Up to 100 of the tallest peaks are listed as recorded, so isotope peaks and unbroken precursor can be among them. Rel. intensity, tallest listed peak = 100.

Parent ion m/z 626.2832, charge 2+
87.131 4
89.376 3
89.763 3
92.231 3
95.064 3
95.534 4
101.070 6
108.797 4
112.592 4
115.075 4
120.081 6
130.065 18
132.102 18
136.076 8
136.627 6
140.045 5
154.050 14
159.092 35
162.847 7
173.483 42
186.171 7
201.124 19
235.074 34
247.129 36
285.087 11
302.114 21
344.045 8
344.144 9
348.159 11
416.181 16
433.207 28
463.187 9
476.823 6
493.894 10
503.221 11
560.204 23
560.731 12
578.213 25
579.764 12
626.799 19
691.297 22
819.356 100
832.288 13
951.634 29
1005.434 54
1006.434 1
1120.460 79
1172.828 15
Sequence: SM(+15.99)IDDLQWDI
Match probability: 99%
Other candidates: none in contention
Molecular formula: C54H82N12O20S; Explained intensity: 61%; Cleavages seen: 8 of 9; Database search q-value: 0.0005; Source protein: E3 ubiquitin-protein ligase BRE1A (RNF20, Q5VTR2); Residues: 269-278; Observed mass: 1250.552 Da; Order not shown by the fragments: S1-M2
Ions assigned:
- immonium Q, 101.070
- y1, 132.102
- immonium W, 159.092
- b2, 235.074
- y2, 247.129
- int WD, 302.114
- int IDD, 344.144
- b3, 348.159
- y3, 433.207
- b4, 463.187
- b5-H2O, 560.204
- b5, 578.213
- b6, 691.297
- b7, 819.356
- b8, 1005.434
- b8 M+1, 1006.434
- b9, 1120.460

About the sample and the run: Species of origin: Homo sapiens. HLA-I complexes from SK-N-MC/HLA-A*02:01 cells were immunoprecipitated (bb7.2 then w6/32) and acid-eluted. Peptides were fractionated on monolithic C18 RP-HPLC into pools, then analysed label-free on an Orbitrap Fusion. Enzyme: none (no digestion step). Data were collected on Orbitrap Fusion.